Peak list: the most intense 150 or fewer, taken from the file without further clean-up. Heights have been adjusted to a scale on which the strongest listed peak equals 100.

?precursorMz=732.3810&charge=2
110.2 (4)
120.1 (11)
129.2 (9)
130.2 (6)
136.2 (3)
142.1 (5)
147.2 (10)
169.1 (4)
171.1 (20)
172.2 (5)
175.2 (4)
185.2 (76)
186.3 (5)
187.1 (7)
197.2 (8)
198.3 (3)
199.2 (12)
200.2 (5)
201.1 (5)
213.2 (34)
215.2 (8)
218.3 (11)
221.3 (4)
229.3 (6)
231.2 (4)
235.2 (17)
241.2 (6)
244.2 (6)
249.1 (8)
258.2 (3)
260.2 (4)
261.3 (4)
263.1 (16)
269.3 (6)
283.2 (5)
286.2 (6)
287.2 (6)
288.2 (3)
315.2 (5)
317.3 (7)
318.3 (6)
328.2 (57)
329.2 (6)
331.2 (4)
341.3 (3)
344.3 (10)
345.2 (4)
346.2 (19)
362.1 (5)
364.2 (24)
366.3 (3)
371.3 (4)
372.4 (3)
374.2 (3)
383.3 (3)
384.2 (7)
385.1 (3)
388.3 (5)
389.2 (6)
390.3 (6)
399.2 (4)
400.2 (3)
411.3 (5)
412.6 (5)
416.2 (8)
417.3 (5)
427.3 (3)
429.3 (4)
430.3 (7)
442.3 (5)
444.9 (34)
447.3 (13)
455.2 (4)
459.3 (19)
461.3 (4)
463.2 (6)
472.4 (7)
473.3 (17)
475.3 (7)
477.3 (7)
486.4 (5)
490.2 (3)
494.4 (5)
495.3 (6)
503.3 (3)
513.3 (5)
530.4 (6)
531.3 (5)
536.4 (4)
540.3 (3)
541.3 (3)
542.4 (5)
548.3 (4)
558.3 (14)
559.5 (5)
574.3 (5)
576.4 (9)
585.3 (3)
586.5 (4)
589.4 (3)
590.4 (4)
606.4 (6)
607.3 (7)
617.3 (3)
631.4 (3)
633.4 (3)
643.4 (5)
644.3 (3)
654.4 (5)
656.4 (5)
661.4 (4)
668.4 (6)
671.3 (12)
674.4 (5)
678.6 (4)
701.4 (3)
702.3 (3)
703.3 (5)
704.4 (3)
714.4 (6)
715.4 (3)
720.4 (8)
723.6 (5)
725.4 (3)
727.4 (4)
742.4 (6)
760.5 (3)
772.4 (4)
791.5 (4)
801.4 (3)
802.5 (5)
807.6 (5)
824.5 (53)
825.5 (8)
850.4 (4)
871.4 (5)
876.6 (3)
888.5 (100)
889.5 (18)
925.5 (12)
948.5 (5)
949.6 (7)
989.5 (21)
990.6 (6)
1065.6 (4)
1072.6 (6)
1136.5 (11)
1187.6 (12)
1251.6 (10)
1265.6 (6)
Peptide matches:
  LVDFTPANM[Oxidation]QIAK (98%)
Elemental formula: C65H106N16O20S | Calculated monoisotopic mass: 1462.7490 Da | Mass error: -1.1 ppm | Share of listed intensity explained: 40% | Source protein: Uncharacterized protein (SPN3US_0179, G5DES2) | Protein positions: 169-181 | Neutral mass: 1462.747 Da | Order taken from the database: L1-V2
Annotation: 888.5 y8 | 185.2 a2 | 328.2 b3 | 213.2 b2 | 444.9 y8^2 | 989.5 y9 | 459.3 y4 | 889.5 y8 isotope | 558.3 b5-H2O | 447.3 a4 | 1136.5 y10 | 120.1 immonium F | 218.3 y2 | 1251.6 y11 | 147.2 y1 | 129.2 y1-H2O | 576.4 b5 | 720.4 y6 | 475.3 b4 | 606.4 y5 | 990.6 y9 isotope | 442.3 y4-NH3 | 871.4 y8-NH3 | 791.5 y7 | 331.2 y3 | 548.3 a5

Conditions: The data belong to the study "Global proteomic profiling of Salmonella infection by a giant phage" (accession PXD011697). Source species: Salmonella phage SPN3US. Recorded for this sample: material: cells; medium: M9CA medium with glucose. Protease: trypsin. Instrument: Orbitrap Fusion Lumos. The fragment scans are low resolution (about ±0.5 m/z).